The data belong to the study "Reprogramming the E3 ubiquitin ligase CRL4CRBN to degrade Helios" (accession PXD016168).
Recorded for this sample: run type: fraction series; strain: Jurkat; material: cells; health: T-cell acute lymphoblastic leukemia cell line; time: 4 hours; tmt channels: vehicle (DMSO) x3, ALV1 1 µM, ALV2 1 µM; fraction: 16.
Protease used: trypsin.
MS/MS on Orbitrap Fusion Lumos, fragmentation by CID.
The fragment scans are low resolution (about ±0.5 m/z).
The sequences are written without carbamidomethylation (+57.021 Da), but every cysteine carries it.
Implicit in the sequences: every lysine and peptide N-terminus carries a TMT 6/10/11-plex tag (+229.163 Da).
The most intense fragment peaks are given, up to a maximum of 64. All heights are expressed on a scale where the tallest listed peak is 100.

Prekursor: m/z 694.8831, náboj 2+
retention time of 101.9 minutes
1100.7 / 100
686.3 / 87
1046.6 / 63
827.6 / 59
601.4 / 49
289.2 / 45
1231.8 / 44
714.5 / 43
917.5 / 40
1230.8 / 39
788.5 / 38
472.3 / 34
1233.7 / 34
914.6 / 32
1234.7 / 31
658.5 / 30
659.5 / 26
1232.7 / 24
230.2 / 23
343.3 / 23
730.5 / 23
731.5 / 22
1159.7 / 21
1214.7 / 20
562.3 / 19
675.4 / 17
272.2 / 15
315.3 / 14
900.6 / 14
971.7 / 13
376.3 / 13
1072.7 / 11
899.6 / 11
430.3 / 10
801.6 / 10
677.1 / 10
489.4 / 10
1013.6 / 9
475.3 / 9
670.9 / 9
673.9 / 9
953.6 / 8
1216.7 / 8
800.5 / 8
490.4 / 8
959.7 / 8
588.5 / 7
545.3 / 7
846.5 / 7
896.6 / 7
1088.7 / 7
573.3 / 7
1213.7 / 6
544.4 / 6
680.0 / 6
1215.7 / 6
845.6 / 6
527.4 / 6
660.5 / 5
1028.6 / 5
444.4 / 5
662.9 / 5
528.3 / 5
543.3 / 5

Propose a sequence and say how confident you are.
IEELLSGENR, high

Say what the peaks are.
289.2 (y(2)); 475.3 (y(4)); 562.3 (y(5)); 675.4 (y(6)); 788.5 (y(7)); 917.5 (y(8)); 1046.6 (y(9)); 343.3 (b(1)); 472.3 (b(2)); 601.4 (b(3)); 714.5 (b(4)); 827.6 (b(5)); 914.6 (b(6)); 971.7 (b(7)); 1100.7 (b(8)); 1214.7 (b(9)); 272.2 (y(2)-NH3); 544.4 (y(5)-H2O); 545.3 (y(5)-NH3); 658.5 (y(6)-NH3); 899.6 (y(8)-H2O); 900.6 (y(8)-NH3); 1028.6 (y(9)-H2O); 896.6 (b(6)-H2O); 953.6 (b(7)-H2O); 315.3 (a(1)); 444.4 (a(2)); 573.3 (a(3)); 686.3 (prec-H2O²⁺); 1215.7 (b(9)+i)

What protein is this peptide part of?
Probable ATP-dependent RNA helicase DDX56 (DDX56, Q9NY93), residues 400 to 409.